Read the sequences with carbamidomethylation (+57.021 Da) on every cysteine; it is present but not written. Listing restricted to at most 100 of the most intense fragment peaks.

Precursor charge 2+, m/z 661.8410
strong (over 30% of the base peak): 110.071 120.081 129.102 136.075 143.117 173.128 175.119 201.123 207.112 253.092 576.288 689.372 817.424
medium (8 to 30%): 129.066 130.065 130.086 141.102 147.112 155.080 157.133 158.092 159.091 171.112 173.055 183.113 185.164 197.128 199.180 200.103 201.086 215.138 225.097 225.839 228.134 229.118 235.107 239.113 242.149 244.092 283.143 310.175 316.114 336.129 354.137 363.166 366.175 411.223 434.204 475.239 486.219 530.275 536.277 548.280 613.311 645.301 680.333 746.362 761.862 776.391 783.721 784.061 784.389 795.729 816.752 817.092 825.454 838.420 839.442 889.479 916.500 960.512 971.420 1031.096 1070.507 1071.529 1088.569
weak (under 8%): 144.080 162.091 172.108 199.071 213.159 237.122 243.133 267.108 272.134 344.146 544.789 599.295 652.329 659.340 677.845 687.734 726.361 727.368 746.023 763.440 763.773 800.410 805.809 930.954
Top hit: SFQAILDHTYK - high
Modified residues: none
Elemental formula: C61H91N15O18
Theoretical neutral mass: 1321.6667 Da
Explained intensity: 37%
Protein: Actin-like protein 6A (ACTL6A, O96019)
Residues: 98-108
Peptide ends: one end was not made by the enzyme
Order not shown by the fragments: S1-F2, L6-D7
Peak labels:
* 110.07 = imm H
* 207.11 = a2+
* 120.08 = imm F
* 136.08 = imm Y
* 129.10 = y1-H2O+
* 235.11 = b2+
* 776.39 = y6+
* 147.11 = y1+
* 960.51 = y8+
* 354.14 = int DHT
* 548.28 = y4+
* 336.13 = int DHT-H2O
* 130.09 = y1-NH3+
* 889.48 = y7+
* 411.22 = y3+
* 363.17 = b3+
* 530.28 = y4-H2O+
* 536.28 = y9-NH3++
* 310.18 = y2+
* 1088.57 = y9+
* 645.30 = y5-H2O+
* 434.20 = b4+
* 366.18 = int LDH
* 544.79 = y9++

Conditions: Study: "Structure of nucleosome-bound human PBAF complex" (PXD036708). Origin (species): Homo sapiens. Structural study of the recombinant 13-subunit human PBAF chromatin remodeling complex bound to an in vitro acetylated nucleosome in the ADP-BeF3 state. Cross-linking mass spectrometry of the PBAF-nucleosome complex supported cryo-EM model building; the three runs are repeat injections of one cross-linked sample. Recorded for this sample: strain: Expi293F; material: purified recombinant PBAF complex bound to acetylated nucleosome; treatment: DSS cross-linking with ADP-BeF3. Peptides were produced with trypsin as the protease. Acquisition: HCD on Q Exactive.